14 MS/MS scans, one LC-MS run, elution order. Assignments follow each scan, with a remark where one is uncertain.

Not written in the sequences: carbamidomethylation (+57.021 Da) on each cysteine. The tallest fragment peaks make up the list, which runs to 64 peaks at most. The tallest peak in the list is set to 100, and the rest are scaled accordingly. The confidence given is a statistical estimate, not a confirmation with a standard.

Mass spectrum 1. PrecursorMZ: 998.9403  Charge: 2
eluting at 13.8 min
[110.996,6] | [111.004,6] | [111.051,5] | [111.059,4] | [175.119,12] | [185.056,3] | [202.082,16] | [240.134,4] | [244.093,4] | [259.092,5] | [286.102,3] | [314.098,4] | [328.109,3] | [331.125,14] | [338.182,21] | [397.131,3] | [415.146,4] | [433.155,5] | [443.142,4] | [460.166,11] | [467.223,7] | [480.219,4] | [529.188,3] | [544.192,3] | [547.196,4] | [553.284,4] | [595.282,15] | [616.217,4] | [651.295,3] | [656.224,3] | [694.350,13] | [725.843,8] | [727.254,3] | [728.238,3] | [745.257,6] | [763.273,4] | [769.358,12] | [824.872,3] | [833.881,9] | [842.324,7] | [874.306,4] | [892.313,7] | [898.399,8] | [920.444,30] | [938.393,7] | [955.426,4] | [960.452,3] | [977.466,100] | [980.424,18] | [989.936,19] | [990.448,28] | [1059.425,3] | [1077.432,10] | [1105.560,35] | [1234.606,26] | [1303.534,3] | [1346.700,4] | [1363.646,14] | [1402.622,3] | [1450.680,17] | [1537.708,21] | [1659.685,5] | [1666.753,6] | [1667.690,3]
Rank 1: SNEESSEEKGPEVQEYR [very strong]
Theoretical neutral mass: 1995.8658 Da; Protein: 14-3-3 protein sigma (SFN, Q0VC36); Location: 69-85; Species: Bos taurus; Measured neutral mass: 1995.866 Da
Ions assigned:
- y1, 175.119
- y2, 338.182
- y3, 467.223
- y4, 595.282
- y5, 694.350
- y7, 920.444
- y8, 977.466
- y9, 1105.560
- y9^2, 553.284
- y10, 1234.606
- y11, 1363.646
- y12, 1450.680
- y12^2, 725.843
- y13, 1537.708
- y13^2, 769.358
- y14, 1666.753
- y14^2, 833.881
- y15^2, 898.399
- y16^2, 955.426
- b2, 202.082
- b3, 331.125
- b4, 460.166
- b5, 547.196
- b7, 763.273
- b8, 892.313
- b10, 1077.432
- b12, 1303.534
- b15, 1659.685
- y14-H2O^2, 824.872
- b2-NH3, 185.056
- b3-NH3, 314.098
- b4-NH3, 443.142
- b5-H2O, 529.188
- b6-H2O, 616.217
- b7-H2O, 745.257
- b8-H2O, 874.306
- b10-H2O, 1059.425
- p-H2O^2, 989.936
- internal NE, 244.093
- internal EE, 259.092
- internal EESS, 433.155

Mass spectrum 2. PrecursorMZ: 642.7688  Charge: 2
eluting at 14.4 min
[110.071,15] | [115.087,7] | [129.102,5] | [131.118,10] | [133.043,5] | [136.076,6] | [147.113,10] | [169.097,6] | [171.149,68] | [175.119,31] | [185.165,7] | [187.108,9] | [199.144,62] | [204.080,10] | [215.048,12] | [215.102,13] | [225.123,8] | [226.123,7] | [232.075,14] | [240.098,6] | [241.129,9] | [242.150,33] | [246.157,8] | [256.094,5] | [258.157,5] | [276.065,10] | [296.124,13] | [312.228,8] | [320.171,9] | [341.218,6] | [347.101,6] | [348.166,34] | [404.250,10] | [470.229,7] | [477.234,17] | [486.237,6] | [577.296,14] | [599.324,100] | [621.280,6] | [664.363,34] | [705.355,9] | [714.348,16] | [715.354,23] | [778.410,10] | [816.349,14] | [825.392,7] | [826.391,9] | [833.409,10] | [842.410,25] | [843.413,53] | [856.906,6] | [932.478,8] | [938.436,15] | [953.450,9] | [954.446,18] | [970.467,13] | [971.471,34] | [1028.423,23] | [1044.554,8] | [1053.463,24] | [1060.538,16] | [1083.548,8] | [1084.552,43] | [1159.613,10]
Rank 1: ACDCNPYGTVK [strong]
Theoretical neutral mass: 1283.5275 Da; Protein: Laminin subunit gamma-1 (LAMC1, F1MD77); Location: 882-892; Species: Bos taurus; Measured neutral mass: 1283.523 Da
Ions assigned:
- y1, 147.113
- y4, 404.250
- y6, 664.363
- y7, 778.410
- y8, 938.436
- y9, 1053.463
- b2, 232.075
- b3, 347.101
- y1-H2O, 129.102
- a2, 204.080
- immonium C(cam), 133.043
- immonium Y, 136.076
Likely interfering peptide: VDACGQHVQVQQSESVR, charge 3, m/z 642.97; its peaks: y1 175.119, b2 215.102, y5 577.296, y6 705.355, y7 833.409, y8 932.478, y9 1060.538, y10 1159.613

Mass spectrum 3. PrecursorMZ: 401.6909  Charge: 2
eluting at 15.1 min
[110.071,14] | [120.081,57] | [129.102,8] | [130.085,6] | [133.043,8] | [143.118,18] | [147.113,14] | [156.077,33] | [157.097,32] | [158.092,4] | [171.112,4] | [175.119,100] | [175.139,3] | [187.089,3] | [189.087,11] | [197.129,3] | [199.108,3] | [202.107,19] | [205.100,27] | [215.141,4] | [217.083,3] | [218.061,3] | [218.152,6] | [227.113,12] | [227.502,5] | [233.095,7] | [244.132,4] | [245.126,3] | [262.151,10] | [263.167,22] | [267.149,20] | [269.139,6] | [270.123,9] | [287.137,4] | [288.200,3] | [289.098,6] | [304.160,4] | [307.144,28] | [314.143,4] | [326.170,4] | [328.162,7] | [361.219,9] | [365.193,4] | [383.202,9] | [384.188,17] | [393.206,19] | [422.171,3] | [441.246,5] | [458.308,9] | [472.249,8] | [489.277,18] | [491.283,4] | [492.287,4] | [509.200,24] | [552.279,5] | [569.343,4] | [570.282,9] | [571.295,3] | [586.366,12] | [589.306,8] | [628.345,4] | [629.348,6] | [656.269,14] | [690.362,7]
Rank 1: TMELTAH [very strong]
Theoretical neutral mass: 801.3691 Da; Protein: Aquaporin-5 (AQP5, F1N5Z0); Location: 383-389; Species: Bos taurus; Measured neutral mass: 801.367 Da
Ions assigned:
- y1, 156.077
- y2, 227.113
- y3, 328.162
- y4, 441.246
- y5, 570.282
- b2, 233.095
- y5-H2O, 552.279
- a2, 205.100
- immonium H, 110.071

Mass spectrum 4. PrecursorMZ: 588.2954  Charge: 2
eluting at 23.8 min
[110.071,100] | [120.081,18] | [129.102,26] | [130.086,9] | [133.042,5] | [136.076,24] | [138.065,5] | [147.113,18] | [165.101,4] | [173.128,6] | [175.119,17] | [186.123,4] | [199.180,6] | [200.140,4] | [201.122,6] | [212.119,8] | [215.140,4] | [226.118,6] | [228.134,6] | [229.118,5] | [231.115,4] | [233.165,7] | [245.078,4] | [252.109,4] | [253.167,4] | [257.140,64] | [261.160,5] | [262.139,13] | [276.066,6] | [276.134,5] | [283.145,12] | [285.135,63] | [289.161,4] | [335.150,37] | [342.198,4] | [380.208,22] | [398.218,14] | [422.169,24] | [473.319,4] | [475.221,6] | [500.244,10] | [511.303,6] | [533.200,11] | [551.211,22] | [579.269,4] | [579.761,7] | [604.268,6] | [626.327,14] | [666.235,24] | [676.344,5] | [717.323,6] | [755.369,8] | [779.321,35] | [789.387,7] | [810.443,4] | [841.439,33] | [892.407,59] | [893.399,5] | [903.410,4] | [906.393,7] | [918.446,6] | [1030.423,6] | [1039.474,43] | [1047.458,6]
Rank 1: LRDDLLDCR [strong]
Theoretical neutral mass: 1174.5765 Da; Protein: Elastin microfibril interfacer 3 (EMILIN3, F1N2E4); Location: 869-877; Species: Bos taurus; Measured neutral mass: 1174.576 Da
Ions assigned:
- y1, 175.119
- y2, 335.150
- y5, 676.344
- y7, 906.393
- b4, 500.244
- b7, 841.439
- b2-NH3, 253.167
- immonium C(cam), 133.042
Likely interfering peptide: HFILDECDK, charge 2, m/z 588.77; its peaks: y1 147.113, y2 262.139, b2 285.135, b3 398.218, y3 422.169, b4 511.303, y4 551.211, b5 626.327, y5 666.235, b6 755.369, y6 779.321, y7 892.407, b8 1030.423, y8 1039.474

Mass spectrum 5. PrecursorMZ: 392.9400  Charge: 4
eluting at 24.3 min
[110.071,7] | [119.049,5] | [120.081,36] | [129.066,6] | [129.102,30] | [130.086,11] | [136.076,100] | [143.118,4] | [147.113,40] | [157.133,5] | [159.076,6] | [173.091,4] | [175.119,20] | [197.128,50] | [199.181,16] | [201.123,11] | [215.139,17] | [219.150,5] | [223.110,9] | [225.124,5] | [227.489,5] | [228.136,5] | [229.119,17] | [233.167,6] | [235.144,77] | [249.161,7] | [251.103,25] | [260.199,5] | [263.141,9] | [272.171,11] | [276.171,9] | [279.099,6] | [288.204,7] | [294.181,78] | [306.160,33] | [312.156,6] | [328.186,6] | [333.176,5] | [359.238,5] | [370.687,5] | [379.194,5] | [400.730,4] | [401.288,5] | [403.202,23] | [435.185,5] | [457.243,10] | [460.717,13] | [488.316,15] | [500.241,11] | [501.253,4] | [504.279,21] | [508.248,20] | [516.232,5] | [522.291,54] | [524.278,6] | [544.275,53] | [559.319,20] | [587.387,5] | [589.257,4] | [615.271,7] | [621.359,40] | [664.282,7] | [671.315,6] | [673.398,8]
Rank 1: LKDYEDLRDDMR [strong]
Theoretical neutral mass: 1567.7301 Da; Protein: Laminin subunit gamma-1 (LAMC1, F1MD77); Location: 1303-1314; Species: Bos taurus; Measured neutral mass: 1567.731 Da
Ions assigned:
- y1, 175.119
- y2, 306.160
- y6^2, 403.202
- y7^2, 460.717
- y10^2, 664.282
- y8-H2O^2, 516.232
- immonium Y, 136.076

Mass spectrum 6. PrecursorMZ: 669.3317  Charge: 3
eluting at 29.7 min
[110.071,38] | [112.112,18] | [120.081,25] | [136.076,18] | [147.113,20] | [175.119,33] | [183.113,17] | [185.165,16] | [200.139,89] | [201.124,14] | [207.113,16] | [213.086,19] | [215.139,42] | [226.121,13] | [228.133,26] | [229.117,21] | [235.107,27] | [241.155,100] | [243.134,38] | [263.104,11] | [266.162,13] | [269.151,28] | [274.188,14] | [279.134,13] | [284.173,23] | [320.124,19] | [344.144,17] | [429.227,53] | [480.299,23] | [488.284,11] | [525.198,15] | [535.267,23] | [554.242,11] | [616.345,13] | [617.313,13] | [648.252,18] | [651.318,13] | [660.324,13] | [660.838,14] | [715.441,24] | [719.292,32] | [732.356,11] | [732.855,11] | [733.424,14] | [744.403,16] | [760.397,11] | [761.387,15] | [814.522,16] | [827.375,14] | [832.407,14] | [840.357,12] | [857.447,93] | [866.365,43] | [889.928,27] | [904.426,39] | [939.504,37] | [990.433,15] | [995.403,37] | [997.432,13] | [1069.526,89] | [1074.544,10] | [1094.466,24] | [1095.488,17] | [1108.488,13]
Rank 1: NLDSLGSEHNPFSQPVHK [strong]
Theoretical neutral mass: 2004.9654 Da; Protein: Crystallin beta-gamma domain containing 1 (CRYBG1, A0A3Q1MCW7); Location: 652-669; Species: Bos taurus; Measured neutral mass: 2004.973 Da
Ions assigned:
- y1, 147.113
- y2, 284.173
- y4, 480.299
- y8, 939.504
- y11^2, 660.324
- y13^2, 732.356
- y15^2, 832.407
- y16^2, 889.928
- b2, 228.133
- y2-H2O, 266.162
- y11-H2O^2, 651.318
- a2, 200.139
- immonium H, 110.071
- immonium F, 120.081
- y13^2 isotope, 732.855
Likely interfering peptide: FDGLCQQAELR, charge 2, m/z 668.82; its peaks: y1 175.119, b2 263.104, b3 320.124, y4 488.284, y5 616.345, y6 744.403, y7 904.426, y9 1074.544

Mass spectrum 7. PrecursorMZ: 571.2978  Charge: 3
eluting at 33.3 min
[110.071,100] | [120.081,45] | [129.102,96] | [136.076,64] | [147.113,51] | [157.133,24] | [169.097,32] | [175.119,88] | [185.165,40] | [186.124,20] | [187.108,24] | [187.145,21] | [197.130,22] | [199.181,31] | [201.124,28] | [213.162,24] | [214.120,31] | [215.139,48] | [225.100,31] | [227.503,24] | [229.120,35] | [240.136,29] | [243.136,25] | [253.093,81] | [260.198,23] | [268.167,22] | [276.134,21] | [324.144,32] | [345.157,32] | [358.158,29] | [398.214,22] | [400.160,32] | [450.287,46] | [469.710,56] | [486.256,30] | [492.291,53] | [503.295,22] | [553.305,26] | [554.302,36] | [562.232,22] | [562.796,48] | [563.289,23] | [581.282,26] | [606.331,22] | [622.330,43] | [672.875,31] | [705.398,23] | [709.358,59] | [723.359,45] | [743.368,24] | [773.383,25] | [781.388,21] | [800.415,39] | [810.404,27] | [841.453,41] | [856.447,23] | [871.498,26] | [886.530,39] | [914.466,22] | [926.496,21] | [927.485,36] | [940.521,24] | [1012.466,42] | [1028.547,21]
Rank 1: DHFQLGTLSHTLNTK [strong]
Theoretical neutral mass: 1710.8689 Da; Protein: AP-3 complex subunit beta-1 (AP3B1, Q32PG1); Location: 615-629; Species: Bos taurus; Measured neutral mass: 1710.872 Da
Ions assigned:
- y1, 147.113
- y7, 800.415
- b2, 253.093
- b3, 400.160
- y1-H2O, 129.102
- a2, 225.100
- p^2, 856.447
- immonium H, 110.071
- immonium F, 120.081

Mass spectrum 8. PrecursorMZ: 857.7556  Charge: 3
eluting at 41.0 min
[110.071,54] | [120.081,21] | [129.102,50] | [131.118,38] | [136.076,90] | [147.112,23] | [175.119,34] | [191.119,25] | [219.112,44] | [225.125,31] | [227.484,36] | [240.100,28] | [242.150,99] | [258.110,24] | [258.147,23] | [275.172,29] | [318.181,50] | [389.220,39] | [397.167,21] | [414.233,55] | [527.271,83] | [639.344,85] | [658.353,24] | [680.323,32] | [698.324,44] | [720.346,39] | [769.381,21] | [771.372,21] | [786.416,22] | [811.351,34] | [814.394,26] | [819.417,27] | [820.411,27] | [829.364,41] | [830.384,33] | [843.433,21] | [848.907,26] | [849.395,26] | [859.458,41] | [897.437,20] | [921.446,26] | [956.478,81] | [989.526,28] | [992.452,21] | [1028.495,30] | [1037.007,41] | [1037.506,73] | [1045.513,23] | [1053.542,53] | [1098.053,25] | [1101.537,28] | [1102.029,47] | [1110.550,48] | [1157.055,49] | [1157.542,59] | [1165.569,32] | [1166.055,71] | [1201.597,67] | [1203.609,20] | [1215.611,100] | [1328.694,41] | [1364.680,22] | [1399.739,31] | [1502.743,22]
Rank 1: LQQEGTENERIEELQEQLEQK [strong]
Theoretical neutral mass: 2570.2460 Da; Protein: Hook microtubule tethering protein 1 (HOOK1, E1BAT1); Location: 479-499; Species: Bos taurus; Measured neutral mass: 2570.245 Da
Ions assigned:
- y1, 147.112
- y2, 275.172
- y17^2, 1037.007
- y18^2, 1101.537
- y19^2, 1165.569
- b2, 242.150
- y1-H2O, 129.102
- y2-NH3, 258.147
- y17-NH3^2, 1028.495
- y19-NH3^2, 1157.055
- b2-NH3, 225.125
- y17^2 isotope, 1037.506

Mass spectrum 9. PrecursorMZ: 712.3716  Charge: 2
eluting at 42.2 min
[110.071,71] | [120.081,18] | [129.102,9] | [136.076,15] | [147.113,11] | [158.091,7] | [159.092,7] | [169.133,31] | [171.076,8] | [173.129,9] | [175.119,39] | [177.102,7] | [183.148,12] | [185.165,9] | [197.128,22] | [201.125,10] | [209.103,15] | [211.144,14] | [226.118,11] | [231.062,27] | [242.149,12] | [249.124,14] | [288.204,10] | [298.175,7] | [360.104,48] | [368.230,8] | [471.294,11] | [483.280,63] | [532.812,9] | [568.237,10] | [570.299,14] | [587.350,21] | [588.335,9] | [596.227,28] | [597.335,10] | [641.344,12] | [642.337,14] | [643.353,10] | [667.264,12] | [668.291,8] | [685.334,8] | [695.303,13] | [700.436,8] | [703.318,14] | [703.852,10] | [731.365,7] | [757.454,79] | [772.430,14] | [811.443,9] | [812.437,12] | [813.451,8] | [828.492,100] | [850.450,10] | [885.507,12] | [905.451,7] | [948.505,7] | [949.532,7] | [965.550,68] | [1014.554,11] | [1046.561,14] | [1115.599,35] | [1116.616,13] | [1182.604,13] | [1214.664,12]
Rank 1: DDEVHAGLGELLR [strong]
Theoretical neutral mass: 1422.7103 Da; Protein: Serpin H1 (SERPINH1, Q2KJH6); Location: 104-116; Species: Bos taurus; Measured neutral mass: 1422.729 Da
Ions assigned:
- y1, 175.119
- y2, 288.204
- y5, 587.350
- y6, 700.436
- y7, 757.454
- y8, 828.492
- y9, 965.550
- y9^2, 483.280
- y10^2, 532.812
- y11^2, 597.335
- b2, 231.062
- b3, 360.104
- b5, 596.227
- b6, 667.264
- y1-NH3, 158.091
- y11-H2O^2, 588.335
- a5, 568.237
- p-NH3^2, 703.852
- internal HA, 209.103
- internal AGL, 242.149
- immonium H, 110.071
Likely interfering peptide: IPVTELEVVQAAR, charge 2, m/z 712.91; its peaks: b2 211.144, y7 772.430, y9 1014.554, y10 1115.599, y11 1214.664

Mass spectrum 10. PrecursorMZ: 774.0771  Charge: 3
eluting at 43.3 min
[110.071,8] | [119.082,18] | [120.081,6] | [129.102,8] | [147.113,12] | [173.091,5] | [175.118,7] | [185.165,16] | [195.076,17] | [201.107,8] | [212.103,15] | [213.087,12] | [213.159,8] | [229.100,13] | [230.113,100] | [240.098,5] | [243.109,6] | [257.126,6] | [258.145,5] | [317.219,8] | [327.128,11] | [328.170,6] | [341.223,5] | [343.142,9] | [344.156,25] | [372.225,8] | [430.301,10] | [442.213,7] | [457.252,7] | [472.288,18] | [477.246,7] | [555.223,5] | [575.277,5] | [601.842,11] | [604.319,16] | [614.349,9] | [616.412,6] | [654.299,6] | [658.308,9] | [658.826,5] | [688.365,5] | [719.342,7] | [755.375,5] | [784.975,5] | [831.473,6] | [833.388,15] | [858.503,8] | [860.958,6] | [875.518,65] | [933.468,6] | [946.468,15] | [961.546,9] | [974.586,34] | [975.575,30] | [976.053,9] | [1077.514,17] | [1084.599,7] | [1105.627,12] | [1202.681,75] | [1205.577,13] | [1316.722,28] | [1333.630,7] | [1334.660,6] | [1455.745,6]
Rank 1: AEQATVLIGSEHGLVEVDPVTR [weak] or VIGHPDIVINNAAGNFISPSER [very weak]
Measured neutral mass: 2319.209 Da
Ions assigned, taking the likeliest candidate:
- y1, 175.118
- y4, 472.288
- y10, 1084.599
- y16^2, 860.958
- a2, 173.091
- immonium H, 110.071
Likely interfering peptide: TQNPMVTGTSVLGLK, charge 2, m/z 773.42; its peaks: y1 147.113, b2 230.113, y3 317.219, b3 344.156, y4 430.301, y9 875.518, y10 974.586, y11 1105.627, y12 1202.681, y13 1316.722

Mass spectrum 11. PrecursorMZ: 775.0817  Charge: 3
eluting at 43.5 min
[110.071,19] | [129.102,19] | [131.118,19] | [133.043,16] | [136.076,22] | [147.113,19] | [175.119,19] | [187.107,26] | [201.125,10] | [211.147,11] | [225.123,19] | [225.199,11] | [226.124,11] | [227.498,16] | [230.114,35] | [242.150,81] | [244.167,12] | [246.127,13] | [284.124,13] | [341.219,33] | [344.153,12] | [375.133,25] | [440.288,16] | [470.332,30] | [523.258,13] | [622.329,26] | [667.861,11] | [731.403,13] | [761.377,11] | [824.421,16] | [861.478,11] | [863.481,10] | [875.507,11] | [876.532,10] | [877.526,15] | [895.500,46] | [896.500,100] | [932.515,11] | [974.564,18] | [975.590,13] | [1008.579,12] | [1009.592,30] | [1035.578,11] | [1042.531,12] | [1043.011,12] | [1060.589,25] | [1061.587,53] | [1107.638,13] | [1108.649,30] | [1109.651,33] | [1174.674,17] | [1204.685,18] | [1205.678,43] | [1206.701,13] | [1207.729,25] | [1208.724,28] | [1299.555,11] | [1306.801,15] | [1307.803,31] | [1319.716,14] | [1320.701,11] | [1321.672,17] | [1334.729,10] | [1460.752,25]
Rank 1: LQSQAVHVPQEAYDSSLPLIK [strong]
Theoretical neutral mass: 2322.2220 Da; Protein: Serine/threonine-protein kinase MRCK beta (CDC42BPB, E1BP72); Location: 1222-1242; Species: Bos taurus; Measured neutral mass: 2322.223 Da
Ions assigned:
- y1, 147.113
- y4, 470.332
- y9, 1035.578
- y13, 1460.752
- b2, 242.150
- b8, 863.481
- y1-H2O, 129.102
- b2-NH3, 225.123
- immonium H, 110.071
- immonium Y, 136.076
Likely interfering peptide: IQVVVLPGATTPPVR, charge 2, m/z 773.97; its peaks: y1 175.119, b3 341.219, b4 440.288, y9 895.500, y10 1008.579

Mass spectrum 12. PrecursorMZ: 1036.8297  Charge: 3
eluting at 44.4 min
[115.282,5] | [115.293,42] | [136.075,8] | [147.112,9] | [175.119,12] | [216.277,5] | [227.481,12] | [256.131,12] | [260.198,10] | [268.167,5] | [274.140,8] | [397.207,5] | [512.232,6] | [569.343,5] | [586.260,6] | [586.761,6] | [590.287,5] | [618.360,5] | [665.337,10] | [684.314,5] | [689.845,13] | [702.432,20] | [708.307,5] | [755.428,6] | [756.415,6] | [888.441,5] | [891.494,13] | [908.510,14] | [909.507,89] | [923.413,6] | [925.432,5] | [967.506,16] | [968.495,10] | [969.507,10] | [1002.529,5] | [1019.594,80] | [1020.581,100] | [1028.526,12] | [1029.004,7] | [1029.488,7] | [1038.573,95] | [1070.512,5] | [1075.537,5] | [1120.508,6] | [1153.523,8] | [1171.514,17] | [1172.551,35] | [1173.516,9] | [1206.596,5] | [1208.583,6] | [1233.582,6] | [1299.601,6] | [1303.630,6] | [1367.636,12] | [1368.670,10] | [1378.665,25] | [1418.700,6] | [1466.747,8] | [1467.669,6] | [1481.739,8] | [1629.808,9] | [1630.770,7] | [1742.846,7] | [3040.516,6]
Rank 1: SSVVDDMVHSNPVLYSPGEQPDHCVVIK [strong]
Theoretical neutral mass: 3107.4692 Da; Protein: Inositol-3-phosphate synthase 1 (ISYNA1, Q2NL29); Location: 357-384; Species: Bos taurus; Measured neutral mass: 3107.467 Da
Ions assigned:
- y1, 147.112
- y2, 260.198
- y5, 618.360
- y6, 755.428
- y8, 967.506
- y12, 1378.665
- y12^2, 689.845
- y17^2, 969.507
- b3, 274.140
- b11, 1171.514
- b11^2, 586.260
- b13, 1367.636
- b13^2, 684.314
- y10-H2O, 1206.596
- b3-H2O, 256.131
- immonium Y, 136.075
- b11^2 isotope, 586.761

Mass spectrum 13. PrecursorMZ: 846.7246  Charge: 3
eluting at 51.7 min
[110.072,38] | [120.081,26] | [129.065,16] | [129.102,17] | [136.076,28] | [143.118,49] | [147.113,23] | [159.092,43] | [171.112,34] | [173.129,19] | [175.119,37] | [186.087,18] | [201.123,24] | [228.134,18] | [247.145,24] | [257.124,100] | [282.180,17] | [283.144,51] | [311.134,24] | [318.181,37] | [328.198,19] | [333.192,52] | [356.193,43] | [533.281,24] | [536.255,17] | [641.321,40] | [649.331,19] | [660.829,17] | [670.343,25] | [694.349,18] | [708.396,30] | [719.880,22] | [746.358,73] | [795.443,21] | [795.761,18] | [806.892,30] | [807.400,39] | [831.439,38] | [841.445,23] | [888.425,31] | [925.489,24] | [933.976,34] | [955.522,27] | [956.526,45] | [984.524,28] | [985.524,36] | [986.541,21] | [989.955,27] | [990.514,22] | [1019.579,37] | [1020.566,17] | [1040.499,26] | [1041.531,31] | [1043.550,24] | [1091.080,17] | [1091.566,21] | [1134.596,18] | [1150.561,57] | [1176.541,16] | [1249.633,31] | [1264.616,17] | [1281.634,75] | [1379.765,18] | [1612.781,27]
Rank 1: FYMNLLCGEEPGSDAALHFNPR [strong]
Theoretical neutral mass: 2537.1468 Da; Protein: Galectin (LGALS7B, A0AAA9SYC9); Location: 96-117; Species: Bos taurus; Measured neutral mass: 2537.152 Da
Ions assigned:
- y1, 175.119
- y4, 533.281
- y5, 670.343
- y8, 925.489
- y12, 1281.634
- y12^2, 641.321
- b2, 311.134
- y12-NH3, 1264.616
- a2, 283.144
- immonium H, 110.072
- immonium F, 120.081
- immonium Y, 136.076
Likely interfering peptide: AVQCTSDYPEHVCEVLLTMER, charge 3, m/z 846.39; its peaks: b2 171.112, y5 649.331, y9 1150.561, y10 1249.633, y13 1612.781

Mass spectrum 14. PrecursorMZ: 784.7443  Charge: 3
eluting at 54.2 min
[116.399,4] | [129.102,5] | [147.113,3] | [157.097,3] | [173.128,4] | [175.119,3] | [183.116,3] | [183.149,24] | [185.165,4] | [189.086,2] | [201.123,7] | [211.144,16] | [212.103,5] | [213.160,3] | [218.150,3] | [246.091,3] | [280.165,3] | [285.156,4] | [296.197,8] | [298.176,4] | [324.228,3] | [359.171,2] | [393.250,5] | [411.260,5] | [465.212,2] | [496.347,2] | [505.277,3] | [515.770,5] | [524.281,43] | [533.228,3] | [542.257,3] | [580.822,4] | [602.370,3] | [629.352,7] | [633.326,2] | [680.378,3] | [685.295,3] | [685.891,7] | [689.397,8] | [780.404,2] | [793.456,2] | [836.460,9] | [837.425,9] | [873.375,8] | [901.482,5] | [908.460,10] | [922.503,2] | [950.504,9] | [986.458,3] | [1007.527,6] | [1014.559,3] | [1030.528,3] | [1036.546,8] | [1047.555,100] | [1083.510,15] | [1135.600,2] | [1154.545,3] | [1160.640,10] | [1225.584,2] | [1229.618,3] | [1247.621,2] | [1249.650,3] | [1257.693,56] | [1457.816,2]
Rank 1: IVTVNSMVGIIAAPLSTGYCASK [strong]
Theoretical neutral mass: 2351.2229 Da; Protein: Dehydrogenase/reductase 7 (DHRS7, A0AAA9SJP4); Location: 185-207; Species: Bos taurus; Measured neutral mass: 2351.211 Da
Ions assigned:
- y1, 147.113
- y4, 465.212
- y6, 685.295
- y8, 873.375
- y9, 986.458
- y10, 1083.510
- y10^2, 542.257
- y11, 1154.545
- y12, 1225.584
- b2, 213.160
- b9, 901.482
- b10, 1014.559
- y1-H2O, 129.102
- b3-H2O, 296.197
- a2, 185.165

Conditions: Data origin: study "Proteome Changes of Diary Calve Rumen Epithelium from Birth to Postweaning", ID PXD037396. This one is from Bos taurus. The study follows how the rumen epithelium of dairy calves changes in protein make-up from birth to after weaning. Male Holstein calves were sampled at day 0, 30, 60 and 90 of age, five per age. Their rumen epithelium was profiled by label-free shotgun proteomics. The peptides result from digestion with trypsin. Measured on Q Exactive HF (HCD).